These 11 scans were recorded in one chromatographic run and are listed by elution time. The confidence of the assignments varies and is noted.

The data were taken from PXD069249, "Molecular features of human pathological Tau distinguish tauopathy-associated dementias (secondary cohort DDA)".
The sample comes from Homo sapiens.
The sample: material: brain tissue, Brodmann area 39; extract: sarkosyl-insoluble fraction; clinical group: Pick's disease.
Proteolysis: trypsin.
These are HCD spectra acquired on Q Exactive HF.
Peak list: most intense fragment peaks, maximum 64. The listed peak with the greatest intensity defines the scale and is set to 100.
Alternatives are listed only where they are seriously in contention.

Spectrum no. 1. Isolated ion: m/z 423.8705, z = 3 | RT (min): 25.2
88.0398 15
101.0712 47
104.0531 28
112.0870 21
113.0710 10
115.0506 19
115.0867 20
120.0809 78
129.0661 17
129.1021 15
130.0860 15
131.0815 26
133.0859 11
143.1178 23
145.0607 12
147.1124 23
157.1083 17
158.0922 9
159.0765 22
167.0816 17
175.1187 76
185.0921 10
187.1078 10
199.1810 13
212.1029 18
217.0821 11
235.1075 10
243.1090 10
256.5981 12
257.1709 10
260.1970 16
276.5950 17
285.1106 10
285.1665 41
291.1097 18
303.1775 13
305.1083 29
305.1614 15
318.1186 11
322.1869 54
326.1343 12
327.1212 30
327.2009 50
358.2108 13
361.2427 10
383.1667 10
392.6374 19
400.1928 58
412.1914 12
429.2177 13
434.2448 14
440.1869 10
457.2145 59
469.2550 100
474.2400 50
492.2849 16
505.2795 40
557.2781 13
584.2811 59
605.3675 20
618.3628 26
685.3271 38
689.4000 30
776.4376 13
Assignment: RQN[Deamidated]GQTDFFR
Assignment confidence: 0.98
Could also be: -
What each peak is: Imm-D at 88.0398; Imm-Q at 101.0712; Imm-R-NH3 at 112.0870; Imm-F at 120.0809; y1-H2O at 157.1083; y1-NH3 at 158.0922; y1 at 175.1187; a2 at 257.1709; b2 at 285.1665; y2-NH3 at 305.1614; y2 at 322.1869; b3-NH3 at 383.1667; b3 at 400.1928; a4 at 429.2177; b4-NH3 at 440.1869; b4 at 457.2145; y3 at 469.2550; y4 at 584.2811; y5 at 685.3271

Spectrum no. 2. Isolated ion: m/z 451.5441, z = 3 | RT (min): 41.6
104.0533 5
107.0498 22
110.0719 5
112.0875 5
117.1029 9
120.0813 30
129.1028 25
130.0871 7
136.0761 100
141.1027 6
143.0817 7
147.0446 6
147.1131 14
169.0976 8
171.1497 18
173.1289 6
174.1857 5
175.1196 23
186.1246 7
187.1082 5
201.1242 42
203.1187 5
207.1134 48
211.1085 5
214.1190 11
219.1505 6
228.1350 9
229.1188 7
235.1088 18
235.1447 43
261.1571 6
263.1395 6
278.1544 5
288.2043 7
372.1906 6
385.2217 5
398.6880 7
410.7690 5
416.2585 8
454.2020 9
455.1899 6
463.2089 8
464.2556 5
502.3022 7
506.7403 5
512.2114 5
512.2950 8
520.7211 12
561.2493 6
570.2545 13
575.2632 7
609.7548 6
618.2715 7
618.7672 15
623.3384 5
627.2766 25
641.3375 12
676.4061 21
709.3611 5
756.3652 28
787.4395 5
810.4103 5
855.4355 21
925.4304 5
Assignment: VNVDEVGGEALGR, carrying a potassium ion in place of a proton (+37.956 Da) at an undetermined site
Assignment confidence: 0.90
Could also be: -
What each peak is: Imm-R-NH3 at 112.0875; y1 at 175.1196; a2 at 186.1246; b2 at 214.1190; y8 2+ at 398.6880; y4 at 416.2585; y9-H2O 2+ at 454.2020; y9 2+ at 463.2089; y10-NH3 2+ at 512.2114; y10 2+ at 520.7211; y11-H2O 2+ at 561.2493; y11 2+ at 570.2545; y12-H2O 2+ at 618.2715; y12-NH3 2+ at 618.7672; y12 2+ at 627.2766

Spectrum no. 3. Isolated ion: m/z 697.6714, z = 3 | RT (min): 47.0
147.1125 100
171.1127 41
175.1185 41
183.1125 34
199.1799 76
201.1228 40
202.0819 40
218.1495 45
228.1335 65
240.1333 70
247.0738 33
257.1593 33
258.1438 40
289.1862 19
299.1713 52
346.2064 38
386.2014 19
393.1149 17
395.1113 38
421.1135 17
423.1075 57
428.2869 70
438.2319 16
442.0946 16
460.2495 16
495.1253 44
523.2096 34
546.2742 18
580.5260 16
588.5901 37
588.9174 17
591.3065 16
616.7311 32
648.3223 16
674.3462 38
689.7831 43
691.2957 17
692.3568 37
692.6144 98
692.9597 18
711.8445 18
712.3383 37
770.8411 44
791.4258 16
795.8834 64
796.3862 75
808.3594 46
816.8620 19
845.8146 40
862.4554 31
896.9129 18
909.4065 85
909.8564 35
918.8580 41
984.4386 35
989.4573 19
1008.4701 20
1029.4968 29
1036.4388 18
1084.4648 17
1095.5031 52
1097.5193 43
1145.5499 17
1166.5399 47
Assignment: LGQSDPAPLQHQMDIYQK + a sodium ion in place of a proton (+21.982 Da) (site open)
Assignment confidence: 0.90
Could also be: -
What each peak is: y1 at 147.1125; b2 at 171.1127; y2-H2O at 257.1593; y2-NH3 at 258.1438; b3 at 299.1713; b4 at 386.2014; y3 at 438.2319; y11 2+ at 711.8445; b14 2+ at 770.8411; y13 2+ at 795.8834; y13 2+ isotope at 796.3862; y15 2+ at 896.9129; y17 2+ at 989.4573; y8 at 1084.4648

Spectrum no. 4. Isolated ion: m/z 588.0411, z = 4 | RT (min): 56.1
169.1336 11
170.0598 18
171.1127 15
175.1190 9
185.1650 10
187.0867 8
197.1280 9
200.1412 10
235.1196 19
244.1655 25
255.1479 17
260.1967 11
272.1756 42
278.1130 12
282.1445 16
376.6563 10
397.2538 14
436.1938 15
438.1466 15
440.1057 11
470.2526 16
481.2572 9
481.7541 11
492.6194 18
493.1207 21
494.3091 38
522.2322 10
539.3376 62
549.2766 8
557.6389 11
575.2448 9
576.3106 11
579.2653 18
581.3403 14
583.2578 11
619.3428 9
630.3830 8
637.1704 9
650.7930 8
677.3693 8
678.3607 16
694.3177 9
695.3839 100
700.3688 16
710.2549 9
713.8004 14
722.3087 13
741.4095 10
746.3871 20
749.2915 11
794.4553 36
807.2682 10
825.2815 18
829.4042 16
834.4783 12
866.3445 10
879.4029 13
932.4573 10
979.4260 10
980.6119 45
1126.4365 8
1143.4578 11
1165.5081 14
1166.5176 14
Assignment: WIQEHPEC[Propionamide]AYNLVNSPHLK
Assignment confidence: 0.90
Could also be: -
What each peak is: y2 at 260.1967; a2 at 272.1756; y3 at 397.2538; internal NSPH at 436.1938; y4 at 494.3091; y5 at 581.3403; b9 2+ at 583.2578; y11-H2O 2+ at 619.3428; y6-H2O at 677.3693; y6-NH3 at 678.3607; y6 at 695.3839; internal PEC[Propionamide]AYN at 749.2915; y7 at 794.4553; b9 at 1165.5081; b9 isotope at 1166.5176

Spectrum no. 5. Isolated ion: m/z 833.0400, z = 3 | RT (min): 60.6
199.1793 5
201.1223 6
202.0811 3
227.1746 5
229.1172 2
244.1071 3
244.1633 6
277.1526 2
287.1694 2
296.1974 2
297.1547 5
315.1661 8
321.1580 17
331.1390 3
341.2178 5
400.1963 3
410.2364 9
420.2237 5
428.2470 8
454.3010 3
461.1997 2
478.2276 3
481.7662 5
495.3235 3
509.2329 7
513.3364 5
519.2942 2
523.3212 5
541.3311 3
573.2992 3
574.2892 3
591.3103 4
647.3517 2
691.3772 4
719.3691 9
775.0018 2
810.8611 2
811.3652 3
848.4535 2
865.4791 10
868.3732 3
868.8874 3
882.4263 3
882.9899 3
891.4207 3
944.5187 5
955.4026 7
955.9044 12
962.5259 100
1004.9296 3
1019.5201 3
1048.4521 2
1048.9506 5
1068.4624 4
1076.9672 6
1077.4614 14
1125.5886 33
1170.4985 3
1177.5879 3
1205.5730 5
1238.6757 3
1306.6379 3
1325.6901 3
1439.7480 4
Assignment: GVWGSVC[Propionamide]DDNWGEKEDQVVC[Propionamide]K via the M+2 peak
Assignment confidence: 0.99
Could also be: -
What each peak is: y2 at 321.1580; b4 at 400.1963; y3 at 420.2237; y4 at 519.2942; y5 at 647.3517; y13 2+ at 810.8611; y13 2+ isotope at 811.3652; y14 2+ at 868.3732; y7 at 891.4207; y15 2+ at 955.4026; y15 2+ isotope at 955.9044; y16 2+ at 1004.9296; y8 at 1019.5201; y17 2+ at 1048.4521; y17 2+ isotope at 1048.9506; y18-NH3 2+ at 1068.4624; y18 2+ at 1076.9672; y18 2+ isotope at 1077.4614; y10 at 1205.5730

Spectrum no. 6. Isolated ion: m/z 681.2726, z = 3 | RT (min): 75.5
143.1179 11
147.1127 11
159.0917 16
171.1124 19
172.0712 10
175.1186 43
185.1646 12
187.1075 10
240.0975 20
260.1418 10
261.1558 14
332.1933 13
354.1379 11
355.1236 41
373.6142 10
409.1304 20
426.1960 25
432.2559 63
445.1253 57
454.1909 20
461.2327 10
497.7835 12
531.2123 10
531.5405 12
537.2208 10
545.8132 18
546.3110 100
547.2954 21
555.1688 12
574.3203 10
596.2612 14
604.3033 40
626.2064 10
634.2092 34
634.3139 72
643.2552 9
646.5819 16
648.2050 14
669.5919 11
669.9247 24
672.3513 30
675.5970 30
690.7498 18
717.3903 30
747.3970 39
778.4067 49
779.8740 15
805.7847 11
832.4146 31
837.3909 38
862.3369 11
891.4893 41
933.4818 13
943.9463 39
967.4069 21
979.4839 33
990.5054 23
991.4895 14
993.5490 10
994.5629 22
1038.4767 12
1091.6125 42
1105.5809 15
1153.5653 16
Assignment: NGFDQC[Propionamide]DYGWLSDASVR, carrying a calcium ion in place of two protons (+37.947 Da) at an undetermined site
Assignment confidence: 0.90
Could also be: -
What each peak is: Imm-W at 159.0917; b2 at 172.0712; y1 at 175.1186; y4 at 432.2559; y6 at 634.3139; y16 3+ at 643.2552; parent-NH3 3+ at 675.5970; y7 at 747.3970; y14 2+ at 862.3369; y8 at 933.4818; y9 at 990.5054; y10 at 1153.5653

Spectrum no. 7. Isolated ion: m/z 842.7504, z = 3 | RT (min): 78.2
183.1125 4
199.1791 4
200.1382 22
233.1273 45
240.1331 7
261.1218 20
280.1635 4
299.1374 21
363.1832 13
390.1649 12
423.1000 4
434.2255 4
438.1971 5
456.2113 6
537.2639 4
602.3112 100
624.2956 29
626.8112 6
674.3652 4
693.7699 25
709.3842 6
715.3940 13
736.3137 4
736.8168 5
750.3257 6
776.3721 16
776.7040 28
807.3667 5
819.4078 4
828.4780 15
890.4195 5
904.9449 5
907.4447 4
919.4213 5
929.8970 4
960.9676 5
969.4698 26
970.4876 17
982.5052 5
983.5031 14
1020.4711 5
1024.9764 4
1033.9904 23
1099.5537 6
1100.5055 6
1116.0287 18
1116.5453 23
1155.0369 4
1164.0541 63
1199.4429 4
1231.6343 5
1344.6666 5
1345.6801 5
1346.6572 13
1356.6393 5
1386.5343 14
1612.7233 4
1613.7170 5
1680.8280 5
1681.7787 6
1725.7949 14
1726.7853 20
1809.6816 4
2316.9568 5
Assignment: AKPYEGSILEADC[Propionamide]DILIPAASEK with a sodium ion in place of a proton (+21.982 Da); the site is not settled
Assignment confidence: 0.40
Could also be: another sequence or form [0.60]
What each peak is: b2-NH3 at 183.1125; b2 at 200.1382; internal PAA at 240.1331; b3-NH3 at 280.1635; y3 at 363.1832; internal PYE at 390.1649; y4 at 434.2255; y6 at 602.3112; y7 at 715.3940; y21 3+ at 776.3721; y21 3+ isotope at 776.7040; y8 at 828.4780; y18-NH3 2+ at 960.9676; y18 2+ at 969.4698; y19-H2O 2+ at 1024.9764; y19 2+ at 1033.9904; y21-H2O 2+ at 1155.0369; y21 2+ at 1164.0541; y12 at 1345.6801; y15 at 1680.8280

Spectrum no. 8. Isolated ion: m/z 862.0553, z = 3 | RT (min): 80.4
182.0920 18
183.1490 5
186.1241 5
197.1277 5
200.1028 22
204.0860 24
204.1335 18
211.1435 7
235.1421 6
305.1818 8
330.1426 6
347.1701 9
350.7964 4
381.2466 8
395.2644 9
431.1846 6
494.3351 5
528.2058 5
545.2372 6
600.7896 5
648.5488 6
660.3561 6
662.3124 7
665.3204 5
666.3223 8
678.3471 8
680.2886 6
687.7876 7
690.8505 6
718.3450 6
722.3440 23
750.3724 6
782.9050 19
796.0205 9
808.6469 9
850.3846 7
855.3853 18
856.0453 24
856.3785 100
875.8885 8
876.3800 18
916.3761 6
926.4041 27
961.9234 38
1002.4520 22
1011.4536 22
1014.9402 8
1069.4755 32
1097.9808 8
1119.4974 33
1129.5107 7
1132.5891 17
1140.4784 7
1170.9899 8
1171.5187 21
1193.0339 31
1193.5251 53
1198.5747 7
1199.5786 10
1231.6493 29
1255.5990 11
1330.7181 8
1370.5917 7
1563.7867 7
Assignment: none found

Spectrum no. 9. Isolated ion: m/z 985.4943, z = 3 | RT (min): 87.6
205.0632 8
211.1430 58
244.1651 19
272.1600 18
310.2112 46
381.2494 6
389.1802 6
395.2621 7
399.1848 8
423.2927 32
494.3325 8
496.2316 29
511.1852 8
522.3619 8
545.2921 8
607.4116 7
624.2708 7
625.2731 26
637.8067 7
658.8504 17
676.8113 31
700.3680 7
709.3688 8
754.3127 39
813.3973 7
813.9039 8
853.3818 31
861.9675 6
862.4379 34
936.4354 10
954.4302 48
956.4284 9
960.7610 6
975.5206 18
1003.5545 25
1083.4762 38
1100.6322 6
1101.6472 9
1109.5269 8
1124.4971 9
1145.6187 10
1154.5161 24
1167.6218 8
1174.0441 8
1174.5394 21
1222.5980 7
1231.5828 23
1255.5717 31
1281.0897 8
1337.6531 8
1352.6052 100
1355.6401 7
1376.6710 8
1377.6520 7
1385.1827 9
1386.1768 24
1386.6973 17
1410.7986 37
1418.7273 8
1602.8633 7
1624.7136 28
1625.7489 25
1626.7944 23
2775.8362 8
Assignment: AIPLVLVSGNHDIGNTPTAETVEEFC[Propionamide]R via the M+1 peak
Assignment confidence: 0.98
Could also be: -
What each peak is: internal IP at 211.1430; internal PLV at 310.2112; b4 at 395.2621; internal PTAE at 399.1848; internal IPLV at 423.2927; b5 at 494.3325; y3 at 496.2316; internal PLVLV at 522.3619; b6 at 607.4116; y4 at 625.2731; y11 2+ at 676.8113; y5 at 754.3127; y6 at 853.3818; y7-H2O at 936.4354; y7 at 954.4302; y8 at 1083.4762; b11 at 1101.6472; y20 2+ at 1124.4971; y9 at 1154.5161; y21 2+ at 1174.0441; y21 2+ isotope at 1174.5394; y10 at 1255.5717; y11 at 1352.6052; y25-NH3 2+ at 1376.6710; y25 2+ at 1385.1827; y14 at 1624.7136

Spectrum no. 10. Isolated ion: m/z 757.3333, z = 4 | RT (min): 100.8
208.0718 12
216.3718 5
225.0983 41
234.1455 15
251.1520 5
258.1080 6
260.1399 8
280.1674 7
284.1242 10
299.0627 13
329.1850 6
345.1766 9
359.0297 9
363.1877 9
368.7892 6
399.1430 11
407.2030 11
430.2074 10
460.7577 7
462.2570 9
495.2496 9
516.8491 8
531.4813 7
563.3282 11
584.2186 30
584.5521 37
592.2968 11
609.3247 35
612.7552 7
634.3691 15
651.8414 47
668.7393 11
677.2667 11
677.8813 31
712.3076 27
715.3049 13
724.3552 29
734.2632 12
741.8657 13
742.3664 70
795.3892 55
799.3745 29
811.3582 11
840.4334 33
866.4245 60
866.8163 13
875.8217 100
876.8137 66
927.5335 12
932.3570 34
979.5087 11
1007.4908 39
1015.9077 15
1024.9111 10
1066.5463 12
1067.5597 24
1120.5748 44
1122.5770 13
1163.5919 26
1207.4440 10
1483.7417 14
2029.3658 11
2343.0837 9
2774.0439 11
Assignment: SHC[Propionamide]IAEVENDEMPADLPSLAADFVESK and a calcium ion in place of two protons (+37.947 Da), position not fixed by the fragments
Assignment confidence: 0.90
Could also be: -
What each peak is: b2 at 225.0983; y2 at 234.1455; internal AAD at 258.1080; internal PAD at 284.1242; y3-H2O at 345.1766; y3 at 363.1877; b3 at 399.1430; y4 at 462.2570; y5-NH3 at 592.2968; y5 at 609.3247; b11 2+ at 668.7393; b6 at 712.3076; y6 at 724.3552; b12 2+ at 734.2632; y7 at 795.3892; y8 at 866.4245; b15-H2O 2+ at 866.8163; b15 2+ at 875.8217; b16 2+ at 932.3570; y9 at 979.5087; y10 at 1066.5463; y11 at 1163.5919; b10 at 1207.4440

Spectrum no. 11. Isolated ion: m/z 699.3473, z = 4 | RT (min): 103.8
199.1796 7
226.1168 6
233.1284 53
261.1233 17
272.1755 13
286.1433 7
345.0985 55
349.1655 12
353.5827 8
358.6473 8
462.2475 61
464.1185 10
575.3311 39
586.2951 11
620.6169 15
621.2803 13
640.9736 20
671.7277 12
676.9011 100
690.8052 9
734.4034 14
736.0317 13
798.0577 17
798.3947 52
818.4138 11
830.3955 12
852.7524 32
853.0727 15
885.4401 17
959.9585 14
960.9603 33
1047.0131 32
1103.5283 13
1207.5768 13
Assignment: AAPYWITAPQNLVLSPGEDGTLIC[Propionamide]R plus a calcium ion in place of two protons (+37.947 Da), site not determined
Assignment confidence: 0.40
Could also be: another sequence or form [0.60]
What each peak is: y2 at 349.1655; y3 at 462.2475; y4 at 575.3311; y17 2+ at 960.9603; y19 2+ at 1047.0131; y20 2+ at 1103.5283